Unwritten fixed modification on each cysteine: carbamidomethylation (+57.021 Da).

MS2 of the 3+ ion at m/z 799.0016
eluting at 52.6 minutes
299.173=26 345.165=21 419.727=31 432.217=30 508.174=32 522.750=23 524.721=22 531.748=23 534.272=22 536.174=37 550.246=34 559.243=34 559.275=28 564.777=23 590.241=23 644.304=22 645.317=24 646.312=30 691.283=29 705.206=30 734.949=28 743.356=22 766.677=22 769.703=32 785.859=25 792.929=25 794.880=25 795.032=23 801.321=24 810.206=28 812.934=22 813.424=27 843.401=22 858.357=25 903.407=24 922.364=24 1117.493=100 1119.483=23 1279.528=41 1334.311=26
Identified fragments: [(691.28, "y6"), (1117.49, "y10"), (794.88, "y14++"), (536.17, "b5"), (550.25, "y10-H2O++"), (644.30, "int. PSSPFQ")]
Peptide matches:
1. DGS(ph)PVPSSPFQVPVTEGCDPSR | 0.50
2. DGSPVPSS(ph)PFQVPVTEGCDPSR | 0.05
The peaks do not settle the modification site.
Measured neutral mass: 2393.983 Da

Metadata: The sample derives from Homo sapiens. The peptides result from digestion with trypsin. Instrument: autoflex.